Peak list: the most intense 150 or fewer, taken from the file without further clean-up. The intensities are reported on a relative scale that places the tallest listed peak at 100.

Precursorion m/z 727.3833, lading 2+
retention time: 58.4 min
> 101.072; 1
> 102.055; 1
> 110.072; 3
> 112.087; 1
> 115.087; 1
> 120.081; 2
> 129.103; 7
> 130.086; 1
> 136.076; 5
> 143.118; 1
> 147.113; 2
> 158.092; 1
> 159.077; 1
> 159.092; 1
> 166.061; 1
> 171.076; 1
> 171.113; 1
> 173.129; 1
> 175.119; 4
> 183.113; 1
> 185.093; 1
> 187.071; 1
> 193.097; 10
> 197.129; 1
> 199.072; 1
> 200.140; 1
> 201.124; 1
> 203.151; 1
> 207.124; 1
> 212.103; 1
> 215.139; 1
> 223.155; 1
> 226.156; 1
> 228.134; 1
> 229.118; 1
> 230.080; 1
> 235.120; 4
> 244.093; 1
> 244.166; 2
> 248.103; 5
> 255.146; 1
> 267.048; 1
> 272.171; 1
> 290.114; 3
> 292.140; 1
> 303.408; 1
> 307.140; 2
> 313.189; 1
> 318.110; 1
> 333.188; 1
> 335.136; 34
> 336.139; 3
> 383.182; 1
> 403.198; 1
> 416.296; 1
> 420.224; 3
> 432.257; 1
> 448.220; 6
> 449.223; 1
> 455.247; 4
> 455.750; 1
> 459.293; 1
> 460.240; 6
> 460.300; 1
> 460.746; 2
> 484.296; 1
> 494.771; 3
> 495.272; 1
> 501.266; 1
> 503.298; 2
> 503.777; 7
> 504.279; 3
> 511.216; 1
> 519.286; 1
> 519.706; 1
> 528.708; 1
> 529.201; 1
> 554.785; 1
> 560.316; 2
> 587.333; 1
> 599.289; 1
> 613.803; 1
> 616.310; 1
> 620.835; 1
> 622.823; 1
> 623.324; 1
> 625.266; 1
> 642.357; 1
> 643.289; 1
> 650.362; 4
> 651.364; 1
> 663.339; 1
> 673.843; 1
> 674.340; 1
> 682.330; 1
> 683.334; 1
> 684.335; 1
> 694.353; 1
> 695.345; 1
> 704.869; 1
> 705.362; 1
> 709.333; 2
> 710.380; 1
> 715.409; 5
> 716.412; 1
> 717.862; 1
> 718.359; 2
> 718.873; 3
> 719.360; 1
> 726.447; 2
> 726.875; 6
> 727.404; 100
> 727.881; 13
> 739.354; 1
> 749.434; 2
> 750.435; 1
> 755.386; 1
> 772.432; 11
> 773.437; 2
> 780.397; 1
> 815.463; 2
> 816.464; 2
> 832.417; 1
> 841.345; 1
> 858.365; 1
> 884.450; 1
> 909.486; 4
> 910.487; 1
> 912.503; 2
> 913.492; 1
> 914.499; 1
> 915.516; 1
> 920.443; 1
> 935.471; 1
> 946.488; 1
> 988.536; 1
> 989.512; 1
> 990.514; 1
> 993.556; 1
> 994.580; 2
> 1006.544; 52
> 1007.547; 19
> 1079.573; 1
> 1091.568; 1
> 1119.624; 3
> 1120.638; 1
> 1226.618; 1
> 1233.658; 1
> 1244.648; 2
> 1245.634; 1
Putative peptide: [Carbamidomethyl]-YNIPHGPVVGSTR (prob. 85%)
Modified residues: carbamidomethylation on the N-terminus; Chemical formula: C64H100N20O19; Monoisotopic mass: 1452.7474 Da; Intensity explained: 48%; Bonds covered: 10 of 12; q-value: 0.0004; Protein match: Emerin (EMD, P50402); Organism: Homo sapiens; Precursor neutral mass: 1452.752 Da; Residues the ladder does not order: P7-V8, S11-T12
Interpreted peaks: 175.12 -> y1, 420.22 -> y4, 519.29 -> y5, 715.41 -> y7, 772.43 -> y8, 909.49 -> y9, 455.25 -> y9^2, 1006.54 -> y10, 503.78 -> y10^2, 1119.62 -> y11, 560.32 -> y11^2, 1233.66 -> y12, 335.14 -> b2, 448.22 -> b3, 682.33 -> b5, 739.35 -> b6, 935.47 -> b8, 1091.57 -> b10, 158.09 -> y1-NH3, 403.20 -> y4-NH3, 988.54 -> y10-H2O, 989.51 -> y10-NH3, 494.77 -> y10-H2O^2, 318.11 -> b2-NH3, 193.10 -> a1, 307.14 -> a2, 718.87 -> parent-NH3^2, 197.13 -> int(PV), 200.14 -> int(NI-CO), 207.12 -> int(PH-CO), 228.13 -> int(NI), 235.12 -> int(PH), 292.14 -> int(PHG), 587.33 -> int(PHGPVV), 110.07 -> H immonium, 112.09 -> R-NH3 immonium, 136.08 -> Y immonium, 336.14 -> b2 isotope, 449.22 -> b3 isotope, 455.75 -> y9^2 isotope, 495.27 -> y10-H2O^2 isotope, 504.28 -> y10^2 isotope, 683.33 -> b5 isotope, 716.41 -> y7 isotope, 773.44 -> y8 isotope, 910.49 -> y9 isotope, 990.51 -> y10-NH3 isotope, 1007.55 -> y10 isotope

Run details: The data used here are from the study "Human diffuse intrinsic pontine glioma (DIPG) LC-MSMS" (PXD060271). Sample: Homo sapiens. Experimental condition: material: cells; extract: anti-Flag immunoprecipitation. The protease here was trypsin. The instrument was Q Exactive HF, and the fragmentation method was HCD.